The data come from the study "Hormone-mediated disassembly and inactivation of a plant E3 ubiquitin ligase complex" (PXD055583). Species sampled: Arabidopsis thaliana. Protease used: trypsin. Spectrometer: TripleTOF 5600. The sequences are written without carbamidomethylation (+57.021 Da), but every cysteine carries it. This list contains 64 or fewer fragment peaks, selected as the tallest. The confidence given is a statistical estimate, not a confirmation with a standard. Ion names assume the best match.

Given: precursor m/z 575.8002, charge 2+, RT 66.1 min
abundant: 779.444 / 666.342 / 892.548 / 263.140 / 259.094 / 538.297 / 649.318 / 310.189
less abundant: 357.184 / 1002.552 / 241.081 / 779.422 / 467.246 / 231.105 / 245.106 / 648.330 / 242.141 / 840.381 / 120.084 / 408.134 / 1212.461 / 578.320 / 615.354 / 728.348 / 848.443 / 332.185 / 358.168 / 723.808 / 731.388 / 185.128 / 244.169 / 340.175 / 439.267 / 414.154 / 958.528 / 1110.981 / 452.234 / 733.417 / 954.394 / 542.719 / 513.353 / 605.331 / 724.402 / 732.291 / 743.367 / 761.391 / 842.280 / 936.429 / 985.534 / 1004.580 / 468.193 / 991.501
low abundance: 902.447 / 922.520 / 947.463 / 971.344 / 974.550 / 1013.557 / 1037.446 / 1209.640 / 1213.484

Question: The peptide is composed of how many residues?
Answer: A total of 9 residues.

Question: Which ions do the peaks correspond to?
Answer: 241.081 b2-H2O, 259.094 b2, 467.246 b4-H2O, 538.297 y4, 648.330 y5-H2O, 649.318 y5-NH3, 666.342 y5, 728.348 b6, 779.422 y6

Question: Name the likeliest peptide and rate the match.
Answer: EEIIQDLYK (confidence 98%)

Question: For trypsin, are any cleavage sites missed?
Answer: No site was missed.